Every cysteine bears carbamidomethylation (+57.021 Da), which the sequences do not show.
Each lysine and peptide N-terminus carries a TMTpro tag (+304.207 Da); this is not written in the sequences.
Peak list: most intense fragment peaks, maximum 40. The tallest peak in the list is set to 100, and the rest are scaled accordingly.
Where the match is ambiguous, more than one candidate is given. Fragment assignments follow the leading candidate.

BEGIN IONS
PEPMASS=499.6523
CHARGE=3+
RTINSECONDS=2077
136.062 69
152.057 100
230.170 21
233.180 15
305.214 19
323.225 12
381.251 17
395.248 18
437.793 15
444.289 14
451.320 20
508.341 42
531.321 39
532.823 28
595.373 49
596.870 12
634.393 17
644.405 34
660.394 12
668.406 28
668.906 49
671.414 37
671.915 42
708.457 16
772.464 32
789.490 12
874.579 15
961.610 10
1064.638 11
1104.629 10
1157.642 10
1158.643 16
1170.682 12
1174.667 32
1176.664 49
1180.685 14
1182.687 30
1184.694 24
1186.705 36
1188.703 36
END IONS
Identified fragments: 451.32 is y1 +K, 508.34 is y2 +G, 595.37 is y3 +S, 708.46 is y4 +L, 789.49 is b4, 395.25 is b4^2, 531.32 is b2-NH3, 644.41 is b3-NH3, 772.46 is b4-NH3, 305.21 is whole tag
Potential peptides:
- RSLQLSGK, 99%
Error: +1.3 ppm
Matched intensity: 26%
Cleavages seen: 4 of 7
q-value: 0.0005
Organism: Mus musculus
Observed mass: 1495.935 Da
Residues the ladder does not order: R1-Q4

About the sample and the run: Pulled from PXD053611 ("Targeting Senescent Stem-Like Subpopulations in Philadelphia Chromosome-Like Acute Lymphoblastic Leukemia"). Organism: Mus musculus. Sample conditions: run type: fraction series; material: leukemia cells from xenograft; health: CRLF2-rearranged Ph-like B-cell acute lymphoblastic leukemia; treatment: ruxolitinib in vivo; extract: TiO2 phosphopeptide enrichment; mixed channels: ruxolitinib 0, 3, 7, 28, 56 days in two xenograft models; fraction: 2. Digestion: trypsin. Fragment spectra were generated by HCD and measured on Q Exactive HF.